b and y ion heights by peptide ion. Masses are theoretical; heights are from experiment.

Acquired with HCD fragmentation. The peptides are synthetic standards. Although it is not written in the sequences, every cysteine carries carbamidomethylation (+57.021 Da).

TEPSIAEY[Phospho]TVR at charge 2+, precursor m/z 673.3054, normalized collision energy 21
[231.098, 6.0] = b2+
[528.266, 1.0] = b5+
[558.260, 100.0] = y9++
[747.307, 2.0] = y5+
[818.344, 8.0] = y6+
[931.428, 1.0] = y7+
[1018.461, 1.0] = y8+
[1115.513, 8.0] = y9+

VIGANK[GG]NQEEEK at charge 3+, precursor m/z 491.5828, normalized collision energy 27
[147.113, 9.0] = y1+
[213.160, 20.0] = b2+
[270.181, 2.0] = b3+
[276.155, 10.0] = y2+
[405.198, 8.0] = y3+
[509.744, 5.0] = y7++
[534.241, 10.0] = y4+
[566.765, 24.0] = y8++
[602.284, 15.0] = y9++
[630.794, 100.0] = y10++
[662.299, 7.0] = y5+
[687.336, 35.0] = y11++
[776.342, 18.0] = y6+
[1018.480, 5.0] = y7+
[1132.523, 2.0] = y8+

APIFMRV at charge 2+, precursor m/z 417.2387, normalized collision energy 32
[118.086, 1.0] = y1+
[169.097, 18.0] = b2+
[274.187, 2.0] = y2+
[282.181, 2.0] = b3+
[381.720, 19.0] = y6++
[405.228, 13.0] = y3+
[552.296, 100.0] = y4+
[665.380, 71.0] = y5+
[762.433, 12.0] = y6+

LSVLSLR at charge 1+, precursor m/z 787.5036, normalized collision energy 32
[175.119, 100.0] = y1+
[201.123, 37.0] = b2+
[288.203, 15.0] = y2+
[300.192, 41.0] = b3+
[375.235, 19.0] = y3+
[413.276, 17.0] = b4+
[488.319, 10.0] = y4+

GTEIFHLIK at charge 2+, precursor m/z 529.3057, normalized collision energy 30
[147.113, 42.0] = y1+
[159.076, 34.0] = b2+
[260.197, 20.0] = y2+
[288.119, 28.0] = b3+
[329.208, 1.0] = y5++
[373.281, 24.0] = y3+
[385.750, 7.0] = y6++
[401.203, 7.0] = b4+
[450.271, 15.0] = y7++
[500.795, 23.0] = y8++
[510.340, 31.0] = y4+
[548.271, 1.0] = b5+
[657.408, 100.0] = y5+
[685.330, 12.0] = b6+
[770.492, 67.0] = y6+
[798.414, 27.0] = b7+
[899.535, 70.0] = y7+
[911.499, 17.0] = b8+

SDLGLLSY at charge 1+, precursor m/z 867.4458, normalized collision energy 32
[182.081, 6.0] = y1+
[269.113, 22.0] = y2+
[316.150, 26.0] = b3+
[373.172, 100.0] = b4+
[486.256, 92.0] = b5+
[599.340, 20.0] = b6+

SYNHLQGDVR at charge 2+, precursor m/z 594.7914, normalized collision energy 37
[175.119, 13.0] = y1+
[251.103, 5.0] = b2+
[274.187, 100.0] = y2+
[412.722, 6.0] = y7++
[446.236, 6.0] = y4+
[469.744, 3.0] = y8++
[502.204, 10.0] = b4+
[574.294, 23.0] = y5+
[615.289, 6.0] = b5+
[687.378, 26.0] = y6+
[743.347, 2.0] = b6+
[824.437, 10.0] = y7+
[915.396, 4.0] = b8+
[938.480, 7.0] = y8+

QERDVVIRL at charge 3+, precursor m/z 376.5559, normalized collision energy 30
[132.102, 7.0] = y1+
[201.147, 1.0] = y3++
[250.681, 2.0] = y4++
[265.122, 4.0] = b4++
[288.203, 40.0] = y2+
[401.287, 100.0] = y3+
[435.780, 9.0] = y7++
[498.783, 1.0] = b8++
[500.301, 9.0] = y8++
[500.355, 51.0] = y4+
[529.237, 11.0] = b4+
[599.424, 8.0] = y5+
[628.305, 8.0] = b5+
[714.451, 3.0] = y6+